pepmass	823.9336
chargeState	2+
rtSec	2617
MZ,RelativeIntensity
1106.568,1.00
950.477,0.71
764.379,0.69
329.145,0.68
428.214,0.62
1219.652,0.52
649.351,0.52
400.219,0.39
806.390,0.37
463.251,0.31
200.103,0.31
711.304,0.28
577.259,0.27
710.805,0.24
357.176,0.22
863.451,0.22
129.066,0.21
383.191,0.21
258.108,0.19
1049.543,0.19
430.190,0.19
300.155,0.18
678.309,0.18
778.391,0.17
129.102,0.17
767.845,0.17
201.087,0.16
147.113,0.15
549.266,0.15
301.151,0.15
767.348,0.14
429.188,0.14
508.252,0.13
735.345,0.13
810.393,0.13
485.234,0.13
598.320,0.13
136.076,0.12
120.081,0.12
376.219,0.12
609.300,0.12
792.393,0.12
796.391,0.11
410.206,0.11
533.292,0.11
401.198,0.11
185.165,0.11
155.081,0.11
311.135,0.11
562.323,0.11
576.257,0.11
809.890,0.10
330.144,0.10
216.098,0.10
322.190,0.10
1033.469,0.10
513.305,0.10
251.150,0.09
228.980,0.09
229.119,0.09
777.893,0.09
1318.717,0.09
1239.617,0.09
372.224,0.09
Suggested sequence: AGAEVIGVSVDSVSTQK (high)
Modifications: none
Chemical formula: C69H119N19O27
Error: +0.2 ppm
Bond coverage: 14 of 16
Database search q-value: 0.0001
Precursor neutral mass: 1645.853 Da
Stretches of unproven order: A1-G2, T15-Q16
Annotated peaks: b2 129.066 | y1-H2O 129.102 | y1 147.113 | b3 200.103 | internal AE 201.087 | internal EV 229.119 | internal GAE 258.108 | internal AEV 300.155 | a4 301.151 | b4-H2O 311.135 | b4 329.145 | internal GAEV 357.176 | y3 376.219 | a5 400.219 | b5-H2O 410.206 | b5 428.214 | y4 463.251 | y5 562.323 | b7 598.320 | y6 649.351 | y7 764.379 | y8 863.451 | y9 950.477 | y10 1049.543 | y11 1106.568 | y12 1219.652 | y13 1318.717

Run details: The sample: organism: Metallosphaera javensis; material: whole cells; treatment: none (host monoculture). Enzyme: trypsin. MS instrument: Orbitrap Exploris 480 | fragmentation: HCD.